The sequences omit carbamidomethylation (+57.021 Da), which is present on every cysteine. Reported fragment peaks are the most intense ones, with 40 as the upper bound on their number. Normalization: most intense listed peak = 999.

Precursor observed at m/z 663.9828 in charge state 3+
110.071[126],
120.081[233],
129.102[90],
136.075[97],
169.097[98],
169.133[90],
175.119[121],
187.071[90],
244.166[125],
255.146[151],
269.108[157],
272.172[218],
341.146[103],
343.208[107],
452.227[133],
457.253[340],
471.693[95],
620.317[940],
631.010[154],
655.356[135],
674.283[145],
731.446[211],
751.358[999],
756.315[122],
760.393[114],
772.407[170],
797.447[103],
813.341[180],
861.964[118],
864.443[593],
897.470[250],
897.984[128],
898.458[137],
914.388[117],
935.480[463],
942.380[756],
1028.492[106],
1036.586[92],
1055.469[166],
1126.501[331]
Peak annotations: y1 = 175.119; y2 = 272.172; y3 = 343.208; y4 = 457.253; y5 = 620.317; y6 = 751.358; y7 = 864.443; y8 = 935.480; b2 = 269.108; b7 = 756.315; b8 = 813.341; b9 = 942.380; b9^2 = 471.693; b10 = 1055.469; b11 = 1126.501; y2-17 = 255.146; a9 = 914.388; int AP = 169.097; int DA = 187.071; int PGDA = 341.146; H immonium = 110.071; F immonium = 120.081; Y immonium = 136.075
Candidate: MHPGDAFGELALMYNAPR (99%)
Modifications: none; Molecular formula: C88H132N24O25S2; Calculated mass: 1988.9237 Da; Mass error: +1.4 ppm; Intensity explained: 74%; Backbone bonds with an ion: 12 of 17; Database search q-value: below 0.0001; Protein match: cAMP-dependent protein kinase regulatory subunit (TGME49_242070, A0A125YLM6); Protein's organism: Toxoplasma gondii; Observed mass: 1988.927 Da; Residues whose order the peaks leave open: M1-H2, P3-F7

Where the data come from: Source species: Toxoplasma gondii ME49. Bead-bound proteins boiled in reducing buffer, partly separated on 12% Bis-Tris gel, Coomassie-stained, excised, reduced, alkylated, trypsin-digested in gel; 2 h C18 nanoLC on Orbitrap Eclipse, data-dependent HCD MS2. Experimental condition: strain: ME49; extract: in-gel tryptic digest. The digestion used trypsin. The measurements were made on Orbitrap Eclipse.